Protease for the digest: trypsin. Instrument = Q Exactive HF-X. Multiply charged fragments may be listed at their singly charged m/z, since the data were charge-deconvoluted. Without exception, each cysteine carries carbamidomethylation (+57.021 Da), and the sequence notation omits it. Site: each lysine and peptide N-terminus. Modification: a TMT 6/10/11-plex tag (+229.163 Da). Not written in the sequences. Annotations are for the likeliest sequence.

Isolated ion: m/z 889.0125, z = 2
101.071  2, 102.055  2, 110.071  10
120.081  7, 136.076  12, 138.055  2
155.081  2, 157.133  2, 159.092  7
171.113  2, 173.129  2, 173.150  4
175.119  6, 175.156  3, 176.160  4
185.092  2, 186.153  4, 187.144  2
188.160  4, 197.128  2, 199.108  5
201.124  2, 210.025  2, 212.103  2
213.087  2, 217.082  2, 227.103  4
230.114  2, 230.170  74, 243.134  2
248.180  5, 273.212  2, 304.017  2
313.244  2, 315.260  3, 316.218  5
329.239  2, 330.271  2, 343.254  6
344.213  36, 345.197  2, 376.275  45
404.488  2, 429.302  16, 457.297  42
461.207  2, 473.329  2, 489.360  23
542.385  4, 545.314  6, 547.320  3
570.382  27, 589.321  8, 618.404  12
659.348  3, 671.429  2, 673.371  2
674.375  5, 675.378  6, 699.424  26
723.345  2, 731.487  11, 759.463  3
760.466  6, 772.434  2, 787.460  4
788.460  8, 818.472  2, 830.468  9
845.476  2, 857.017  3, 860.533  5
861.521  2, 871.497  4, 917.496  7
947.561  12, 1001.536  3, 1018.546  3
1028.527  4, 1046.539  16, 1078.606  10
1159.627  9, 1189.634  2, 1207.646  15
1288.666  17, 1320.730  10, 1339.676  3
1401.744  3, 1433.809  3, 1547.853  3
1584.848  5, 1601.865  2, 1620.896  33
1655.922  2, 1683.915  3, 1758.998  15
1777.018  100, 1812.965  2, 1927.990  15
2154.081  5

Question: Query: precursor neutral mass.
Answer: The neutral mass is 1776.010 Da, from (m/z − 1.00728) × 2.

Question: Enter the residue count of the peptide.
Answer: The peptide is 11 residues long.

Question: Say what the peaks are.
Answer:
376.275	y1 +K
489.360	y2 +I
618.404	y3 +E
731.487	y4 +L
860.533	y5 +E
947.561	y6 +S
1078.606	y7 +M
1207.646	y8 +E
1320.730	y9 +I
1433.809	y10 +L
344.213	b1 +N
457.297	b2 +L
570.382	b3 +I
699.424	b4 +E
830.468	b5 +M
917.496	b6 +S
1046.539	b7 +E
1159.627	b8 +L
1288.666	b9 +E
1401.744	b10 +I
1189.634	y8-H2O
1028.527	b7-H2O
316.218	a1
429.302	a2
542.385	a3
671.429	a4
1018.546	a7
1777.018	parent
217.082	internal-SE
243.134	internal-IE
461.207	internal-IEMS
102.055	E immonium
230.170	intact tag

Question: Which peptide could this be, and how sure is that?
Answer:
1) NLIEMSELEIK - 0.99